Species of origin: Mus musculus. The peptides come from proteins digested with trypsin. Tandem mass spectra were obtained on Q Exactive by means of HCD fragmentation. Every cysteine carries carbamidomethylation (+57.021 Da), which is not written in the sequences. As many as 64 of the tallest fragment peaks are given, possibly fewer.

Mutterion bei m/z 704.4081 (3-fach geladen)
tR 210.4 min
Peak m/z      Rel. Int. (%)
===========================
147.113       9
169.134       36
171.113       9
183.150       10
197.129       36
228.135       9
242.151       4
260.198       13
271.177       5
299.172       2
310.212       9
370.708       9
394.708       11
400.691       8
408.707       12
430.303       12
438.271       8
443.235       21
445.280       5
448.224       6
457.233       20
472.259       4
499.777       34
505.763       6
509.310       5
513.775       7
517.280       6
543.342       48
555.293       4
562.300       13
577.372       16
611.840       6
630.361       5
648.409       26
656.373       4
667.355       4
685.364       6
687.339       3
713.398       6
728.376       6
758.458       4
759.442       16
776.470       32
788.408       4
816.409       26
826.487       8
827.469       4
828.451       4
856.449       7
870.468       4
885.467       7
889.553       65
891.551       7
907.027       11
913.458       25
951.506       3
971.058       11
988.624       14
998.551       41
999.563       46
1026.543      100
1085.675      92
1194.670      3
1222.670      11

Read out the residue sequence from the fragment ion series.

In neutral form, the 3+ precursor at m/z 704.4081 has a mass of 2110.202 Da.

For the y series, read from the C-terminus and start from water plus a proton (19.018):
y1 147.113: +128.095 = K
y2 260.198: +113.085 = L/I
y4 430.303: +170.105 = tentatively A + V, or G + L/I, order unknown
y5 577.372: +147.069 = F
y6 648.409: +71.037 = A
y7 776.470: +128.061 = Q
y8 889.553: +113.083 = L/I
y9 988.624: +99.071 = V
y10 1085.675: +97.051 = P
Subtract the last y ion from the whole peptide (MH+): 1025.53 = a gap of unknown composition

b ions: N-terminus first, starting mass one proton (1.007):
b2 171.113: +170.106 = tentatively A + V, or G + L/I, order unknown
b3 228.135: +57.022 = G
b4 299.172: +71.037 = A
b(n) 685.364: +386.192 = a gap of unknown composition
b(n) 816.409: +131.045 = M
b(n) 913.458: +97.049 = P
b(n) 1026.543: +113.085 = L/I
b(n) 1222.670: +196.127 = tentatively P + V, order unknown

Reading, N- to C-terminus: (170.106 Da)GA(386.192 Da)MPLPVLQAF(170.105 Da)LK (unresolved stretches are given as masses). L is written for L/I.

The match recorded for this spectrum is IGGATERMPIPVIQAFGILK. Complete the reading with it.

IG accounts for the 170.106 gap (calc. 170.106).
TER accounts for the 386.192 gap (calc. 386.191).
GI accounts for the 170.105 gap (calc. 170.106).
Peptide mass: 2110.197 Da (calculated).

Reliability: 0.99
Peaks accounted for: 147.11 y1 | 260.20 y2 | 430.30 y4 | 577.37 y5 | 648.41 y6 | 776.47 y7 | 889.55 y8 | 445.28 y8²⁺ | 988.62 y9 | 1085.68 y10 | 543.34 y10²⁺ | 907.03 y16²⁺ | 971.06 y18²⁺ | 999.56 y19²⁺ | 171.11 b2 | 228.14 b3 | 299.17 b4 | 685.36 b7 | 816.41 b8 | 408.71 b8²⁺ | 913.46 b9 | 457.23 b9²⁺ | 1026.54 b10 | 513.78 b10²⁺ | 562.30 b11²⁺ | 1222.67 b12 | 611.84 b12²⁺ | 759.44 y7-NH3 | 667.36 b7-H2O | 448.22 b9-H2O²⁺ | 271.18 a4 | 788.41 a8 | 885.47 a9 | 998.55 a10 | 1194.67 a12 | 169.13 int. PV-CO | 197.13 int. PV | 242.15 int. IQ | 310.21 int. IPV | 438.27 int. PVIQ | 509.31 int. PVIQA